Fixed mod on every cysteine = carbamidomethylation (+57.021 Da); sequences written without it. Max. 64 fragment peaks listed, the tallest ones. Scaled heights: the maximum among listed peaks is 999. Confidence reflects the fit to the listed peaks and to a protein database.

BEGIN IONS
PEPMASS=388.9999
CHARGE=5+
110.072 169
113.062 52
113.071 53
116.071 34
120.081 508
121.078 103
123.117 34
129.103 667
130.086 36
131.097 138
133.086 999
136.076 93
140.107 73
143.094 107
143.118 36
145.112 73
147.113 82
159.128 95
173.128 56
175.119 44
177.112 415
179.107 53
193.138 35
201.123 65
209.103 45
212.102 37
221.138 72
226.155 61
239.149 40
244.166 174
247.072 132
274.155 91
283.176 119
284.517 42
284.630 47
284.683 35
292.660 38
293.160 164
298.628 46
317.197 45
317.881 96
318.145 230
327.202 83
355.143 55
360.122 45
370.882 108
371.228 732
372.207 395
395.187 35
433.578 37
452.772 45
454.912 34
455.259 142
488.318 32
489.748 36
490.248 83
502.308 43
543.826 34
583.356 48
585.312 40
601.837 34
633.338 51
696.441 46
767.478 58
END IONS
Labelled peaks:
147.113,y1
244.166,y2
455.259,y4
583.356,y5
696.441,y6
767.478,y7
452.772,y8++
502.308,y9++
633.338,y11++
454.912,y12+++
129.103,y1-H2O
130.086,y1-NH3
226.155,y2-H2O
110.072,H immonium
120.081,F immonium
Candidate sequences:
- DGMKFPDM[Oxidation]VHALKPNPK - 0.90
- DGM[Oxidation]KFPDMVHALKPNPK - 0.05
The site of the modification is ambiguous.
Modified residues: oxidation on M8
Elemental formula: C86H137N23O24S2
Mass error: -0.9 ppm
Stretches of unproven order: D1-F5, D7-M8, P14-N15

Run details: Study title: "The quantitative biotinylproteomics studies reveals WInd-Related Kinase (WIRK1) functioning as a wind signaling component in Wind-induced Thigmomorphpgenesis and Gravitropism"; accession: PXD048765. The material is from Arabidopsis thaliana. Sample conditions: material: aerial parts; treatment: wind 4 m/s for 5 min; genotype: MKK1-TurboID transgenic. The measurements were made on Orbitrap Fusion Lumos.